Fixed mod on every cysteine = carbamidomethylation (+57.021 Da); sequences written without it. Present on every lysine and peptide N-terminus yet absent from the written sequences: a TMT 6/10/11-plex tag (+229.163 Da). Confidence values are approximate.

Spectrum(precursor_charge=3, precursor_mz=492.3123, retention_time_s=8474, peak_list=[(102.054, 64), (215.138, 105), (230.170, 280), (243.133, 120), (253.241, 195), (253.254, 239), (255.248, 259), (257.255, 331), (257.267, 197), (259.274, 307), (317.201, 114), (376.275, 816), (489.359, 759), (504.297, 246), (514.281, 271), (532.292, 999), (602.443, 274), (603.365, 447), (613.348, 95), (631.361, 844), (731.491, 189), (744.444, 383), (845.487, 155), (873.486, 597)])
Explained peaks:
imm(E): 102.05
int LE-CO: 215.14
cleaved tag: 230.17
int LE: 243.13
b1: 317.20
y1: 376.28
y2: 489.36
a3: 504.30
b3-H2O: 514.28
b3: 532.29
y3: 602.44
a4: 603.37
b4-H2O: 613.35
b4: 631.36
y4: 731.49
b5: 744.44
a6: 845.49
b6: 873.49
Best candidate: SQSVLELLK
Estimated confidence: 99%
Mods: only the fixed ones | Formula: C61[13C]8H121N13[15N]2O19 | Theoretical neutral mass: 1473.9172 Da | Matched intensity: 82% | Taxon: Mytilus galloprovincialis | Measured neutral mass: 1473.915 Da

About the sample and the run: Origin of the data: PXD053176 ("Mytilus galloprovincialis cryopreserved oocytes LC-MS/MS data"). Sampled organism(s): Mytilus galloprovincialis. Sample details: material: oocytes; multiplexed conditions: seawater control, DMSO 1.5 M, ethylene glycol 1.5 M, each cryoprotectant with flash freezing or monitored slow freezing; fraction: 7. Cleaved with trypsin. Instrument for these spectra: LTQ Orbitrap Elite.